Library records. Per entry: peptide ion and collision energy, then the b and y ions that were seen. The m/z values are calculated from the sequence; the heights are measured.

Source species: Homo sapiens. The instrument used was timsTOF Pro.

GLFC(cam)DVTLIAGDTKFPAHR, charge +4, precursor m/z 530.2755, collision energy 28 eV
```
mz 378.219, height 384, id y6^2
mz 383.215, height 198, id y3
mz 428.743, height 293, id y7^2
mz 480.268, height 397, id y4
mz 486.257, height 393, id y8^2
mz 514.767, height 483, id y9^2
mz 550.286, height 450, id y10^2
mz 606.828, height 281, id y11^2
mz 627.336, height 302, id y5
mz 663.370, height 1000, id y12^2
mz 692.307, height 236, id b6
mz 713.894, height 331, id y13^2
mz 746.379, height 50, id b14^2
mz 755.431, height 574, id y6
mz 763.428, height 326, id y14^2
mz 793.355, height 467, id b7
mz 820.941, height 343, id y15^2
mz 856.479, height 203, id y7
mz 906.439, height 442, id b8
mz 1019.523, height 384, id b9
mz 1028.527, height 372, id y9
mz 1090.560, height 260, id b10
```

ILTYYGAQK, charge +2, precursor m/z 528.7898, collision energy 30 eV
```
mz 227.175, height 414, id b2
mz 275.171, height 216, id y2
mz 346.208, height 216, id y3
mz 403.230, height 231, id y4
mz 566.293, height 705, id y5
mz 729.357, height 187, id y6
mz 830.404, height 1000, id y7
mz 943.488, height 291, id y8
```

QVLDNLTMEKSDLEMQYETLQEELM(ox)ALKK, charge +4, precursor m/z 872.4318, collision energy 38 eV
```
mz 275.208, height 615, id y2
mz 388.292, height 761, id y3
mz 459.329, height 376, id y4
mz 570.288, height 504, id b5
mz 606.364, height 367, id y5
mz 719.448, height 214, id y6
mz 724.887, height 632, id y12^2
mz 784.420, height 393, id b7
mz 806.419, height 504, id y13^2
mz 848.491, height 376, id y7
mz 870.448, height 393, id y14^2
mz 874.416, height 744, id b15^2
mz 935.968, height 111, id y15^2
mz 938.445, height 744, id b16^2
mz 977.534, height 427, id y8
mz 1000.489, height 547, id y16^2
mz 1019.977, height 547, id b17^2
mz 1084.498, height 769, id b18^2
mz 1105.592, height 513, id y9
mz 1158.061, height 1000, id y19^2
```

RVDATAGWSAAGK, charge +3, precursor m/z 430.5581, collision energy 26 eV
```
mz 336.177, height 951, id b7^2
mz 371.204, height 794, id b3
mz 429.217, height 520, id b8^2
mz 433.241, height 1000, id y5
mz 442.241, height 422, id b4
mz 543.289, height 579, id b5
mz 671.347, height 186, id b7
mz 676.341, height 363, id y7
mz 747.378, height 706, id y8
mz 944.458, height 363, id b9
```

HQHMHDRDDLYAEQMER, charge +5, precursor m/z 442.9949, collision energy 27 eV
```
mz 304.162, height 920, id y2
mz 435.202, height 739, id y3
mz 563.261, height 1000, id y4
mz 586.736, height 1000, id b9^2
mz 671.283, height 670, id b5
mz 786.310, height 693, id b6
```

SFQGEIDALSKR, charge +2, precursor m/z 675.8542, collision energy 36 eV
```
mz 235.108, height 882, id b2
mz 363.166, height 353, id b3
mz 390.246, height 496, id y3
mz 420.188, height 513, id b4
mz 503.330, height 714, id y4
mz 549.230, height 664, id b5
mz 574.367, height 546, id y5
mz 662.314, height 437, id b6
mz 689.394, height 1000, id y6
mz 802.478, height 311, id y7
mz 931.521, height 689, id y8
mz 988.542, height 916, id y9
mz 1116.601, height 445, id y10
```

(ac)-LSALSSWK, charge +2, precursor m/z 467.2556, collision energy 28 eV
```
mz 243.134, height 937, id b2
mz 420.224, height 522, id y3
mz 427.255, height 560, id b4
mz 507.256, height 1000, id y4
mz 601.319, height 654, id b6
mz 620.340, height 566, id y5
```

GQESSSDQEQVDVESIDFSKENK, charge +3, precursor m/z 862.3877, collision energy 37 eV
```
mz 261.156, height 846, id y2
mz 315.130, height 933, id b3
mz 390.198, height 885, id y3
mz 402.162, height 750, id b4
mz 534.272, height 740, id y9^2
mz 576.226, height 471, id b6
mz 598.793, height 1000, id y10^2
mz 605.325, height 346, id y5
mz 705.841, height 779, id y12^2
mz 819.312, height 625, id b8
mz 867.421, height 586, id y7
mz 883.926, height 779, id y15^2
mz 947.955, height 452, id y16^2
mz 948.354, height 385, id b9
mz 1005.469, height 635, id y17^2
mz 1048.985, height 817, id y18^2
mz 1067.537, height 269, id y9
mz 1076.413, height 336, id b10
mz 1092.501, height 606, id y19^2
mz 1136.017, height 567, id y20^2
mz 1175.481, height 250, id b11
mz 1200.538, height 664, id y21^2
```

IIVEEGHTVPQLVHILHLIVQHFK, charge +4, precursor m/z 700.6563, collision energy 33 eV
```
mz 431.240, height 933, id y3
mz 455.286, height 875, id b4
mz 559.299, height 1000, id y4
mz 658.367, height 711, id y5
mz 692.914, height 683, id y11^2
mz 884.535, height 539, id y7
mz 1011.604, height 615, id y17^2
```

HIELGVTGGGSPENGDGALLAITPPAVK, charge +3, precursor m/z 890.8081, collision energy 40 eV
```
mz 251.150, height 300, id b2
mz 380.193, height 74, id b3
mz 404.222, height 360, id b8^2
mz 414.271, height 237, id y4
mz 493.277, height 177, id b4
mz 511.324, height 1000, id y5
mz 550.298, height 230, id b5
mz 612.372, height 611, id y6
mz 649.367, height 463, id b6
mz 725.456, height 445, id y7
mz 750.414, height 173, id b7
mz 760.852, height 212, id b16^2
mz 789.363, height 244, id b17^2
mz 796.493, height 258, id y8
mz 807.436, height 216, id b8
mz 824.882, height 304, id b18^2
mz 831.957, height 293, id y17^2
mz 875.473, height 322, id y18^2
mz 881.424, height 134, id b19^2
mz 909.577, height 318, id y9
mz 921.479, height 32, id b10
mz 937.966, height 261, id b20^2
mz 973.484, height 180, id b21^2
mz 1008.511, height 322, id b11
mz 1022.661, height 141, id y10
mz 1030.026, height 208, id b22^2
mz 1080.550, height 322, id b23^2
mz 1150.719, height 117, id y12
mz 1322.768, height 110, id y14
```

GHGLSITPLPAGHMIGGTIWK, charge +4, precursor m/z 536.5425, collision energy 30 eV
```
mz 252.109, height 462, id b3
mz 333.192, height 647, id y2
mz 365.193, height 210, id b4
mz 382.208, height 739, id b8^2
mz 452.225, height 748, id b5
mz 547.324, height 1000, id y4
mz 565.309, height 588, id b6
mz 585.808, height 177, id y11^2
mz 634.334, height 832, id y12^2
mz 661.367, height 773, id y6
mz 666.357, height 319, id b7
mz 739.403, height 748, id y14^2
mz 774.451, height 588, id y7
mz 789.927, height 941, id y15^2
mz 905.491, height 386, id y8
mz 1099.572, height 177, id y10
mz 1170.609, height 202, id y11
```

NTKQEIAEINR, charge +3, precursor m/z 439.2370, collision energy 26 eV
```
mz 344.193, height 226, id b3
mz 402.246, height 520, id y3
mz 472.251, height 1000, id b4
mz 514.275, height 475, id b9^2
mz 531.289, height 622, id y4
mz 601.294, height 689, id b5
mz 601.330, height 51, id y10^2
mz 602.326, height 418, id y5
mz 714.378, height 192, id b6
mz 715.410, height 107, id y6
mz 972.511, height 345, id y8
```